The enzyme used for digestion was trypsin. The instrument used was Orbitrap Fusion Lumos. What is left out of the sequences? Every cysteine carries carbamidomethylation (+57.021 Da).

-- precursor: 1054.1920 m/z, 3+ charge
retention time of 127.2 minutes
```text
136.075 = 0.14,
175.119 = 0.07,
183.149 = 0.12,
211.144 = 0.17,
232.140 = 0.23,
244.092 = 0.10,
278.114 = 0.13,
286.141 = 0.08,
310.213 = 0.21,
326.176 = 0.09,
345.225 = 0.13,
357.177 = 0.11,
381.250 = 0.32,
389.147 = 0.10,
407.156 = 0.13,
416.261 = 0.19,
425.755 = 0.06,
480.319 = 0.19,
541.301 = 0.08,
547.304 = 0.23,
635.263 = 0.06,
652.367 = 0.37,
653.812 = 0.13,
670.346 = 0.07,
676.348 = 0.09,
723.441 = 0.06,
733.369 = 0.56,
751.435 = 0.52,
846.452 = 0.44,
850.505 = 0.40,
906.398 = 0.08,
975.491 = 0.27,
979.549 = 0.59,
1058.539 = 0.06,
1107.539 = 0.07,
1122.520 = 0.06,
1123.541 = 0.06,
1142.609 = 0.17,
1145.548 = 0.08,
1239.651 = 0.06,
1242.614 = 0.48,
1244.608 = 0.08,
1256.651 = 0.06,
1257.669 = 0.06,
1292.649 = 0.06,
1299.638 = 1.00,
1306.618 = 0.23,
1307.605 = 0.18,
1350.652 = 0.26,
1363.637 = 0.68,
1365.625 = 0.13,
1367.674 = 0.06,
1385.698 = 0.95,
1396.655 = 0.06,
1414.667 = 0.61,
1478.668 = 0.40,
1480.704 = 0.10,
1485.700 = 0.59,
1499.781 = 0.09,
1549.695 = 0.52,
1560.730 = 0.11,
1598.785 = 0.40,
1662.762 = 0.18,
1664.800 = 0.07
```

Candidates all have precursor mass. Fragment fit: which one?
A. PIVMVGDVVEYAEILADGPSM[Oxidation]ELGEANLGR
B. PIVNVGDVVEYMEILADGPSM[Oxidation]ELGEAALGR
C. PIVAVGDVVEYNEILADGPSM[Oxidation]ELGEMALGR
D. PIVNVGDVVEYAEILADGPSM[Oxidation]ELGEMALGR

C.

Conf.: confident, 99%
Fragment ions: 175.119 -> y1 | 232.140 -> y2 | 345.225 -> y3 | 416.261 -> y4 | 547.304 -> y5 | 676.348 -> y6 | 733.369 -> y7 | 846.452 -> y8 | 975.491 -> y9 | 1122.520 -> y10 | 1306.618 -> y12 | 653.812 -> y12^2 | 1363.637 -> y13 | 1478.668 -> y14 | 1549.695 -> y15 | 211.144 -> b2 | 310.213 -> b3 | 381.250 -> b4 | 480.319 -> b5 | 652.367 -> b7 | 751.435 -> b8 | 850.505 -> b9 | 979.549 -> b10 | 1142.609 -> b11 | 1256.651 -> b12 | 1385.698 -> b13 | 1242.614 -> y12-CH4SO | 1299.638 -> y13-CH4SO | 1414.667 -> y14-CH4SO | 1485.700 -> y15-CH4SO | 1598.785 -> y16-CH4SO | 1367.674 -> b13-H2O | 183.149 -> a2 | 723.441 -> a8 | 244.092 -> int NE | 278.114 -> int YN | 357.177 -> int NEI | 389.147 -> int GPSM[Oxidation] | 407.156 -> int EYN | 136.075 -> Y immonium